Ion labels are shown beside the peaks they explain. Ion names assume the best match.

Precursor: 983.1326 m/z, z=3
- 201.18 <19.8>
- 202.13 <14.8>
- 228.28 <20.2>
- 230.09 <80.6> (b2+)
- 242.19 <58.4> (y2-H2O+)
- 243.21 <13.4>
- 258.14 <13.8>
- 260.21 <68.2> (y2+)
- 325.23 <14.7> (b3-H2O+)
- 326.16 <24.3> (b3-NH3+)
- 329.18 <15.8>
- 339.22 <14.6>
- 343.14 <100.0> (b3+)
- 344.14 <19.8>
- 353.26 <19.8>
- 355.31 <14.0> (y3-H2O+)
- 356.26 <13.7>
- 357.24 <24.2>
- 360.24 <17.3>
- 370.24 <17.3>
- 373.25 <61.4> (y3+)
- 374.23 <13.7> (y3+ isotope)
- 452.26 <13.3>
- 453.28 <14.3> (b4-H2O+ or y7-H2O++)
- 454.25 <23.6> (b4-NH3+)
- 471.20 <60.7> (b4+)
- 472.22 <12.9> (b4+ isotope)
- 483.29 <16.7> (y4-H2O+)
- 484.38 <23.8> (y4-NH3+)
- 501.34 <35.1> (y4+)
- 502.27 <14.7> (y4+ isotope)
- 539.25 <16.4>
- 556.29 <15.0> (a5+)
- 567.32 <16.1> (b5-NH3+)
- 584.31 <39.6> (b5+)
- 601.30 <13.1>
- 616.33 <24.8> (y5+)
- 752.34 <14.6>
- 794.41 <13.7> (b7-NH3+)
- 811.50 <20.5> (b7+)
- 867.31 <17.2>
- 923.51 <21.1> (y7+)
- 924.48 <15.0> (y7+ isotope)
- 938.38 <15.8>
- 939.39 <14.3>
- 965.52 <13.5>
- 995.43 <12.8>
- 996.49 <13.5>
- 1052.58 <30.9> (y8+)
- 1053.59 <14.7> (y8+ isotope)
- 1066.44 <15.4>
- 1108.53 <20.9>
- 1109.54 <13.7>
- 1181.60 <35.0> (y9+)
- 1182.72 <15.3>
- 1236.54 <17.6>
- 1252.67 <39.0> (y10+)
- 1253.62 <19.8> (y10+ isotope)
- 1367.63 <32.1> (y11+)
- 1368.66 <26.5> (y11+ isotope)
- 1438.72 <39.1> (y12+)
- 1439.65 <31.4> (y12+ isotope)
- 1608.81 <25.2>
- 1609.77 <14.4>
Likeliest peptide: NDLQLQVQAEADALADAEERC[+47.9847]DQLIK (prob. 0.85)
Modifications: trioxidation on C21
Formula: C120H199N35O49S
Backbone bonds with an ion: 15 of 25
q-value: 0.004
Protein match: Myosin-4 (MYH4, Q9Y623)
Location: 889-914
Measured neutral mass: 2946.376 Da

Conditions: The sample under study is from Homo sapiens. Sample conditions: material: skeletal muscle biopsy; clinical group: healthy (no neuromuscular disorder); extract: whole tissue protein lysate, tryptic digest. enzyme=trypsin. Note that the data were acquired on Orbitrap Fusion Lumos with HCD fragmentation. Fragment masses are of low resolution, good to about 0.5 m/z.